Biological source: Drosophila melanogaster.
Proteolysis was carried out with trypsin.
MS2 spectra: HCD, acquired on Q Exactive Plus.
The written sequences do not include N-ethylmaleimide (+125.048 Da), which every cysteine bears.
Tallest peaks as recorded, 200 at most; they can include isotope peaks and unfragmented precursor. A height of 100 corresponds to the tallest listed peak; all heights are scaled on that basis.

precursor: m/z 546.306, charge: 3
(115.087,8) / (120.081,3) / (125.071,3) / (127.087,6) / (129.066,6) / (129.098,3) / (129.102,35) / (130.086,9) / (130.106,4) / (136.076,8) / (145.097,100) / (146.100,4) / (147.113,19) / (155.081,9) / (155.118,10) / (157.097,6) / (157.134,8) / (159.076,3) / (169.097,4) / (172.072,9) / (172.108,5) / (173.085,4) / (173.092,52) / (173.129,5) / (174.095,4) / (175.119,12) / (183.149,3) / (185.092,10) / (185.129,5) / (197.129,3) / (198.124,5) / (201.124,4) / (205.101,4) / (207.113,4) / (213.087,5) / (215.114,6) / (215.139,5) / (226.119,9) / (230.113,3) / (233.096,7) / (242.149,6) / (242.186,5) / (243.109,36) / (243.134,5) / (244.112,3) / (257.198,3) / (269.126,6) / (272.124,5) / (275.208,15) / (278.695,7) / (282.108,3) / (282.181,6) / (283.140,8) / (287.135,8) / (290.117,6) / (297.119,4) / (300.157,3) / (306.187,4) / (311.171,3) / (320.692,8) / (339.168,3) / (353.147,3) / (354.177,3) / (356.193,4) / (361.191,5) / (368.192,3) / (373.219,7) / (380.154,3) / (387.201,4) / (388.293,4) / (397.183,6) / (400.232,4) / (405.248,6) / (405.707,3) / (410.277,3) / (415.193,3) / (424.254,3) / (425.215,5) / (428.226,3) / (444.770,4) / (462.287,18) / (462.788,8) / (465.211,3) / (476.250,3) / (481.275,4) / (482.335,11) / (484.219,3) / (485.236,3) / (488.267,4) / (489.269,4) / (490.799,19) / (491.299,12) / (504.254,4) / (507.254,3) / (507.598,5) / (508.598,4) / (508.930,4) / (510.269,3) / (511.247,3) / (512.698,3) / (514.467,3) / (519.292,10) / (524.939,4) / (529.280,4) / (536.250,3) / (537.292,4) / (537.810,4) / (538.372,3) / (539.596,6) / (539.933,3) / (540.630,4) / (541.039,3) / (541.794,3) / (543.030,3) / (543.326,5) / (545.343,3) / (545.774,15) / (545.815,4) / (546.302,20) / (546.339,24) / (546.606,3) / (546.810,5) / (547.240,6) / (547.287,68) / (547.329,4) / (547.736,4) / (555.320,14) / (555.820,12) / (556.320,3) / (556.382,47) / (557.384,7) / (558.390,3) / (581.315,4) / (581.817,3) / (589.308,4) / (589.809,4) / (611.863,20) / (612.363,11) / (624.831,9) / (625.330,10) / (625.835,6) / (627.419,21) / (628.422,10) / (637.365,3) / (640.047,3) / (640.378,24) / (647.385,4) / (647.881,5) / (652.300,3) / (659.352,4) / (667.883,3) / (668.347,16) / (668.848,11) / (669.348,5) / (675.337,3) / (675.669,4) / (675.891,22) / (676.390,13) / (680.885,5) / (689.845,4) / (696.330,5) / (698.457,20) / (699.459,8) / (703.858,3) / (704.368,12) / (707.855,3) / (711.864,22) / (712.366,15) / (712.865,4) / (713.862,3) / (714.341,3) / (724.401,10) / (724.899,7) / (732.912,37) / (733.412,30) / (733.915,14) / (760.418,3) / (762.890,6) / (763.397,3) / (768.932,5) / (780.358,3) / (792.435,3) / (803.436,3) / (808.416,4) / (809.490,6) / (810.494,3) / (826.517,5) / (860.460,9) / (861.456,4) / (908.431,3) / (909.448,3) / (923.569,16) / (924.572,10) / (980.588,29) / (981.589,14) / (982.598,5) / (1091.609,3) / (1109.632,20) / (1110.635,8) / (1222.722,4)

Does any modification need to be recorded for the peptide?
Nope.

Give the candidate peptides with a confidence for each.
TANGAIEGPQAAPAIKK
Confidence: 0.99

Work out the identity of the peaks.
129.07	internal GA
129.10	y1-H2O
130.09	y1-NH3
130.11	y1-H2O 13C
145.10	a2
146.10	a2 13C
147.11	y1
155.08	b2-H2O
157.13	internal AI-CO
169.10	internal AP
172.07	internal NG
173.09	b2
174.10	b2 13C
185.13	internal AI
198.12	internal PQ-CO
215.14	internal IE-CO
226.12	internal PQ
242.15	internal GAI
242.19	internal IK
243.11	internal ANG
243.13	internal IE
244.11	internal ANG 13C
257.20	y2-H2O
269.13	b3-H2O
275.21	y2
278.70	y5++
282.18	internal PAI
283.14	internal GPQ
287.14	b3
300.16	internal IEG
311.17	internal AAPA
354.18	internal GPQA
356.19	internal NGAI
368.19	internal PQAA
387.20	a5
388.29	y3
397.18	b5-H2O
405.25	y8-NH3++
410.28	internal PAIK
415.19	b5
462.29	y9++
462.79	y9++ 13C
490.80	y10++
491.30	y10++ 13C
510.27	b6-H2O
511.25	b6-NH3
540.63	parent-NH3+++
555.32	y11++
555.82	y11++ 13C
556.32	y11++ 13C2
556.38	y5
557.38	y5 13C
558.39	y5 13C2
611.86	y12++
612.36	y12++ 13C
627.42	y6
628.42	y6 13C
647.39	y13++
647.88	y13++ 13C
675.89	y14++
676.39	y14++ 13C
696.33	b8-H2O
698.46	y7
699.46	y7 13C
714.34	b8
724.40	y15-NH3++
724.90	y15-NH3++ 13C
732.91	y15++
733.41	y15++ 13C
733.92	y15++ 13C2
809.49	y8-NH3
810.49	y8-NH3 13C
826.52	y8
923.57	y9
924.57	y9 13C
980.59	y10
981.59	y10 13C
982.60	y10 13C2
1109.63	y11
1110.64	y11 13C
1222.72	y12
Likely interfering peptide: TMGVSASGGIGR, charge 2, m/z 546.78; its peaks: y1 175.12, b2 233.10, b3 290.12, y6 546.30, y8 704.37, y9 803.44, y10 860.46